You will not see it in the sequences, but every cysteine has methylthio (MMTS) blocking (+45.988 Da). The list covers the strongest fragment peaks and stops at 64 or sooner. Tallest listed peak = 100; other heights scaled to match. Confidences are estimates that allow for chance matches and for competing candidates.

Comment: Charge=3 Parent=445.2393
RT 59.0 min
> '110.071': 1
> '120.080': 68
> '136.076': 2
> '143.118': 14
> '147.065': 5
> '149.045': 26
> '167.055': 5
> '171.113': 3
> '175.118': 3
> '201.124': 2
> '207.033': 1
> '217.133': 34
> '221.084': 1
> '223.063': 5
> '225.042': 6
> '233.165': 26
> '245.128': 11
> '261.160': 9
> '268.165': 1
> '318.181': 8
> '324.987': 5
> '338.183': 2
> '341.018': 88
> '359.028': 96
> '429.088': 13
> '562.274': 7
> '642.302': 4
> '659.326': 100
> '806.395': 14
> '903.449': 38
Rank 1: FLGIPFPSHYR (confident)
Modifications: none
Monoisotopic mass: 1332.6979 Da
Precursor error: -1.4 ppm
Explained intensity: 58%
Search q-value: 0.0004
Observed mass: 1332.696 Da
Marked peaks: 175.118 = y1 | 338.183 = y2 | 562.274 = y4 | 659.326 = y5 | 806.395 = y6 | 903.449 = y7 | 261.160 = b2 | 318.181 = b3 | 642.302 = y5-NH3 | 233.165 = a2 | 143.118 = internal LG-CO | 171.113 = internal LG | 217.133 = internal PF-CO | 245.128 = internal PF | 268.165 = internal GIP | 110.071 = imm H | 120.080 = imm F | 136.076 = imm Y

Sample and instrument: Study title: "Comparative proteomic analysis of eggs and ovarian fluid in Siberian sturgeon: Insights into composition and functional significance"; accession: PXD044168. Species: Acipenser baerii. The peptides come from proteins digested with trypsin. Spectra from Orbitrap Exploris 480.